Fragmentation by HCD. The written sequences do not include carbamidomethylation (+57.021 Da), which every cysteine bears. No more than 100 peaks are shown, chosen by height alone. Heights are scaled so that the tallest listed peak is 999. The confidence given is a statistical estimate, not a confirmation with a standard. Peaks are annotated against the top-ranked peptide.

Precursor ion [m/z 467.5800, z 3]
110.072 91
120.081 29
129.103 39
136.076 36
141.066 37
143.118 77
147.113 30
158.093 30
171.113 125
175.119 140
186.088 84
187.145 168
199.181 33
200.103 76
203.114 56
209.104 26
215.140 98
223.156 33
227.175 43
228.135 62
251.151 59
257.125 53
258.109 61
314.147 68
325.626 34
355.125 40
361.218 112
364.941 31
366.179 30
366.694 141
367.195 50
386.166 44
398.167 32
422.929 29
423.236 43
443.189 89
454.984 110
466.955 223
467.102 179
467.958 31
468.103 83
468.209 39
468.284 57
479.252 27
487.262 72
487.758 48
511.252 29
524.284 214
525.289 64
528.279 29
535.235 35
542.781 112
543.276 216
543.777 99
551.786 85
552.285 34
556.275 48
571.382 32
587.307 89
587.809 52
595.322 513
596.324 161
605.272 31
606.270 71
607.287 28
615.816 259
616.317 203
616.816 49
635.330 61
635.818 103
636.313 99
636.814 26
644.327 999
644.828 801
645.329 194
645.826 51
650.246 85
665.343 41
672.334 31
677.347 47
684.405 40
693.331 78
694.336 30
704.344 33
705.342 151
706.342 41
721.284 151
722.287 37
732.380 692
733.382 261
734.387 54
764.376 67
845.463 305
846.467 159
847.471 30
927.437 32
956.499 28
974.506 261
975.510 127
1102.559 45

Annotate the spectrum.
* 110.072 = H immonium
* 136.076 = Y immonium
* 143.118 = a2
* 158.093 = y1-NH3
* 171.113 = b2
* 175.119 = y1
* 186.088 = int(GGA)
* 200.103 = int(AQ)
* 209.104 = int(HA)
* 223.156 = int(LH-CO)
* 228.135 = b3
* 251.151 = int(LH)
* 257.125 = int(GAQ)
* 258.109 = int(QE)
* 314.147 = int(GGAQ)
* 361.218 = y3
* 366.694 = y6^2
* 367.195 = y6^2 13C
* 386.166 = int(GAQE)
* 423.236 = y7^2
* 524.284 = y4
* 525.289 = y4 13C
* 528.279 = a6
* 542.781 = y9-H2O^2
* 543.276 = y9-NH3^2
* 543.777 = y9-NH3^2 13C
* 551.786 = y9^2
* 552.285 = y9^2 13C
* 556.275 = b6
* 587.307 = y10^2
* 587.809 = y10^2 13C
* 595.322 = y5
* 596.324 = y5 13C
* 615.816 = y11^2
* 616.317 = y11^2 13C
* 616.816 = y11^2 13C2
* 635.818 = y12-NH3^2
* 644.327 = y12^2
* 644.828 = y12^2 13C
* 645.329 = y12^2 13C2
* 645.826 = y12^2 13C3
* 732.380 = y6
* 733.382 = y6 13C
* 734.387 = y6 13C2
* 845.463 = y7
* 846.467 = y7 13C
* 847.471 = y7 13C2
* 956.499 = y8-H2O
* 974.506 = y8
* 975.510 = y8 13C
* 1102.559 = y9

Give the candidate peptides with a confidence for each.
#1 IGGAQELHAYSVR (confidence 99%)

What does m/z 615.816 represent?
Assignment for m/z 615.816: y11^2, i.e. the last 11 residues (GAQELHAYSVR), charge 2+.